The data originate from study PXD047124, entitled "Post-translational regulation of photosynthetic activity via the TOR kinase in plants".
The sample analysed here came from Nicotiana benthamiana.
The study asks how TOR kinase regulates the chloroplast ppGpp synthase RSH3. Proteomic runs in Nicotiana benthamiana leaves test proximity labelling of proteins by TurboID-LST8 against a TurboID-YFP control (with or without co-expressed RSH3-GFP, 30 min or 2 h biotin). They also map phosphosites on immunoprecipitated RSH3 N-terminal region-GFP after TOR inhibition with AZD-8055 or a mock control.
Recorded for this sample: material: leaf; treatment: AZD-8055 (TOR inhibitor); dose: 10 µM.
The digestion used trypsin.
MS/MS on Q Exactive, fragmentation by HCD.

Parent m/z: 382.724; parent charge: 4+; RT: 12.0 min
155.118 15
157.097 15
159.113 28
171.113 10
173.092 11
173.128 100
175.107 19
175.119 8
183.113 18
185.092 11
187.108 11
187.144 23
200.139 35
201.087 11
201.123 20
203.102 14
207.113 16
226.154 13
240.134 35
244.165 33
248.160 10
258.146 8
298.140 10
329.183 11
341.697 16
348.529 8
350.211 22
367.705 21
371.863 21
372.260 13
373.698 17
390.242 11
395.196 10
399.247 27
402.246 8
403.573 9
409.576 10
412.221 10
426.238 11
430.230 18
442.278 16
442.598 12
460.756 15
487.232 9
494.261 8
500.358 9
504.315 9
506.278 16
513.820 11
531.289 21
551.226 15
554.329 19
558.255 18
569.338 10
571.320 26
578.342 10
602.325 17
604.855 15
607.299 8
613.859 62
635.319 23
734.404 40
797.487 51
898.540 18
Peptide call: TTVAEKTPAEKKPK
Estimated confidence: 0.99
Could also be: none found
Modifications: none | Explained intensity: 36% | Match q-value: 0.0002 | Source protein: Histone H2B (LOC107831907, A0A1S4DP59) | Position in protein: 20-33 | Precursor neutral mass: 1526.867 Da
Fragment assignments: a2 = 175.107 | b2-H2O = 185.092 | b2 = 203.102 | y2-H2O = 226.154 | y2 = 244.165 | PAE internal = 298.140 | AEK internal = 329.183 | y3 = 372.260 | y7-H2O++ = 390.242 | y7++ = 399.247 | y11+++ = 409.576 | PAEK internal = 426.238 | AEKT internal = 430.230 | y12+++ = 442.598 | y4 = 500.358 | y9++ = 513.820 | PAEKK internal = 554.329 | y10-H2O++ = 569.338 | y10++ = 578.342 | y11-H2O++ = 604.855 | y11++ = 613.859 | y7 = 797.487 | y8 = 898.540